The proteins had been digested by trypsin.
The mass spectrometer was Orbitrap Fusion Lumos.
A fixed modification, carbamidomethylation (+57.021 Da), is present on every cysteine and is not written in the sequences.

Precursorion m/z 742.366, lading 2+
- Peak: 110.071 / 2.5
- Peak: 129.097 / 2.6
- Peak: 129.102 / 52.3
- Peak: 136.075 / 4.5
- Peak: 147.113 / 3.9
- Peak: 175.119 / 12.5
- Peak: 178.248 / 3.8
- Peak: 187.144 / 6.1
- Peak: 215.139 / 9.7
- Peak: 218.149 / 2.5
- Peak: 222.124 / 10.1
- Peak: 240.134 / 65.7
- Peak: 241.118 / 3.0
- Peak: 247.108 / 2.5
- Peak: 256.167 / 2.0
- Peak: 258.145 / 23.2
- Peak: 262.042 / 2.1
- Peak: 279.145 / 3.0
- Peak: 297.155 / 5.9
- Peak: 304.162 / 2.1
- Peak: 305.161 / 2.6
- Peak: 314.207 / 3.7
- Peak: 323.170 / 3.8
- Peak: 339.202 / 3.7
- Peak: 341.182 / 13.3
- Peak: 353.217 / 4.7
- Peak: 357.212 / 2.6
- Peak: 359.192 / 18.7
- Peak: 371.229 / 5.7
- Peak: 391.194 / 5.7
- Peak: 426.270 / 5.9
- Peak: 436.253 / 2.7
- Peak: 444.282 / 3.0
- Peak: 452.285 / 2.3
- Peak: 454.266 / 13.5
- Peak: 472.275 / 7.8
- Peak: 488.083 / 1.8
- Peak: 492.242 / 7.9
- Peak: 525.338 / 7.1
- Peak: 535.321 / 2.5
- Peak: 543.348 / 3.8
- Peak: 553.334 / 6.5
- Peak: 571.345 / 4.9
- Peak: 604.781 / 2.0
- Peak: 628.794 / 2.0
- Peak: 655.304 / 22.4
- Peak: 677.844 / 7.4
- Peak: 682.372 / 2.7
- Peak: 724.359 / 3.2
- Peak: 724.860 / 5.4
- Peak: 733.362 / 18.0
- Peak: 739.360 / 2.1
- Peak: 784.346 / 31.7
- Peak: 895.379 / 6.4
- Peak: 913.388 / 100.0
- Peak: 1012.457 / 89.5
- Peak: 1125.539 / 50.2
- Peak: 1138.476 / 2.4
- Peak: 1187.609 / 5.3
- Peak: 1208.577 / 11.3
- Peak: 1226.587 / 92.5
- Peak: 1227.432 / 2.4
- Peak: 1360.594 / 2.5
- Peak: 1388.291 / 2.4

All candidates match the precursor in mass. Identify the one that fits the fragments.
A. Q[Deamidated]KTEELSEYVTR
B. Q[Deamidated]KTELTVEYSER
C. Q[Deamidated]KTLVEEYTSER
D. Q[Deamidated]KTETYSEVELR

C.

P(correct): 0.99
Assigned peaks:
imm. Y	136.075
y1	175.119
int TL-CO	187.144
int TL	215.139
b2-H2O	240.134
b2-NH3	241.118
b2	258.145
y2	304.162
int TLV	314.207
b3-H2O	341.182
b3	359.192
y3	391.194
a4	444.282
b4-H2O	454.266
b4	472.275
y4	492.242
a5	543.348
b5-H2O	553.334
b5	571.345
y5	655.304
y11²⁺	677.844
b6-H2O	682.372
p-H2O²⁺	733.362
y6	784.346
y7-H2O	895.379
y7	913.388
y8	1012.457
y9	1125.539
y10-H2O	1208.577
y10	1226.587